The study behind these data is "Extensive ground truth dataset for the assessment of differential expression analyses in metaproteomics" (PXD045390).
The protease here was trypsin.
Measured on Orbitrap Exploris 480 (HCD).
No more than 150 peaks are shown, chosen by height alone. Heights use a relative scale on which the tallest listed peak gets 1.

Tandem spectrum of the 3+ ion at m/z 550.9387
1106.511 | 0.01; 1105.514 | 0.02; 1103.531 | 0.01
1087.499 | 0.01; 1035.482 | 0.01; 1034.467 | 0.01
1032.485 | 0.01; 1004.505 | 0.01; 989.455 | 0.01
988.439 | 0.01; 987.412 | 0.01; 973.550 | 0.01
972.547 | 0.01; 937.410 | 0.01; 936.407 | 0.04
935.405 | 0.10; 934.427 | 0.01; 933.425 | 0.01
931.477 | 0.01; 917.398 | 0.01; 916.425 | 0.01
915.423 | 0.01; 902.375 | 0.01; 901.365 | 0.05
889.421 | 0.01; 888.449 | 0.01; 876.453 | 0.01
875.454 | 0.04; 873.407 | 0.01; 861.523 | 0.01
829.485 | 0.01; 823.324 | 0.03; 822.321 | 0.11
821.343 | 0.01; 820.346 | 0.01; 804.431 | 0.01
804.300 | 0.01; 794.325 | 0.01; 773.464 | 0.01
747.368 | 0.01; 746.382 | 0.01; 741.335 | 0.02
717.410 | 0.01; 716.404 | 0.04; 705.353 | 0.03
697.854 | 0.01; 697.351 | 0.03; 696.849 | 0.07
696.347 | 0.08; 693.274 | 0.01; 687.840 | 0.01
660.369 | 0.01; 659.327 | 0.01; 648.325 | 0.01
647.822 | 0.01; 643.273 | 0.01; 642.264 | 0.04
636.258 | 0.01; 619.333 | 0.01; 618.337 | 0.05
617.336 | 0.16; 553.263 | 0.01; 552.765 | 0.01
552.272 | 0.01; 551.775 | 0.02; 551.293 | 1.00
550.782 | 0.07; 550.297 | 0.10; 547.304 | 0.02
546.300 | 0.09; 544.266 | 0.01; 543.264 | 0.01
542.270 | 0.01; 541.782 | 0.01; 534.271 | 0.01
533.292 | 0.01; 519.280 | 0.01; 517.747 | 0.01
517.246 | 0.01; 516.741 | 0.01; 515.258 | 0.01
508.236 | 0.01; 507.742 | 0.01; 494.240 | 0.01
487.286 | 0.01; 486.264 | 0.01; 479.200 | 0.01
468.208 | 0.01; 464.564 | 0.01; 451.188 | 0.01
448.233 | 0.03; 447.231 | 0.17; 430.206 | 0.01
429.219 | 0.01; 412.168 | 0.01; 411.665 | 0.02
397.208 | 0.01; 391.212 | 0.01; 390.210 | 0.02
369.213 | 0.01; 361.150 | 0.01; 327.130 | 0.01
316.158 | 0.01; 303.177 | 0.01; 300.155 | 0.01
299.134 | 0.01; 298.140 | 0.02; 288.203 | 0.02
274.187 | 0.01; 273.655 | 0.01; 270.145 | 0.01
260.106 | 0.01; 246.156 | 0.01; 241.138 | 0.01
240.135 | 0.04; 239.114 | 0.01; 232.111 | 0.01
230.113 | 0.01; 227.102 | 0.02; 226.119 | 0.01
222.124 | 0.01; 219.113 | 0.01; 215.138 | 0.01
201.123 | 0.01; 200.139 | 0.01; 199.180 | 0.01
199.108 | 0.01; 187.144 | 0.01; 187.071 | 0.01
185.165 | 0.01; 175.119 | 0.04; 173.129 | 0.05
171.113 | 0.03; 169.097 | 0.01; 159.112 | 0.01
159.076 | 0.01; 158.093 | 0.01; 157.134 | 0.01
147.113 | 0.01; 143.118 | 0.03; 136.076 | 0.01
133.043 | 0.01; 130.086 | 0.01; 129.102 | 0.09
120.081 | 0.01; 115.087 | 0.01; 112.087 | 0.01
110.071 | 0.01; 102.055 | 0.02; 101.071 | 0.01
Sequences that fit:
1) EKPQEGEIVAVGSGAR plus an aluminium ion in place of three protons (+23.958 Da), site not determined | strong, 90%
What each peak is: 101.071: Imm-Q, 102.055: a1, 112.087: Imm-R-NH3, 143.118: int. VA-CO, 158.093: y1-NH3, 159.076: int. GE-CO, 169.097: b3-H2O 2+, 171.113: int. VA, 175.119: y1, 187.071: int. GE, 226.119: int. PQ, 240.135: b2-H2O, 241.138: b2-H2O isotope, 246.156: y2, 273.655: y6 2+, 300.155: int. GEI, 303.177: y3, 390.210: y4, 391.212: y4 isotope, 411.665: b7 2+, 412.168: b7 2+ isotope, 429.219: y5-H2O, 430.206: y5-NH3, 447.231: y5, 448.233: y5 isotope, 468.208: b8 2+, 546.300: y6, 547.304: y6 isotope, 617.336: y7, 618.337: y7 isotope, 636.258: b5, 693.274: b6, 716.404: y8, 717.410: y8 isotope, 794.325: a7, 822.321: b7, 823.324: b7 isotope, 829.485: y9, 917.398: b8-H2O, 935.405: b8, 936.407: b8 isotope, 937.410: b8 2nd isotope, 1034.467: b9, 1087.499: b10-H2O, 1105.514: b10, 1106.511: b10 isotope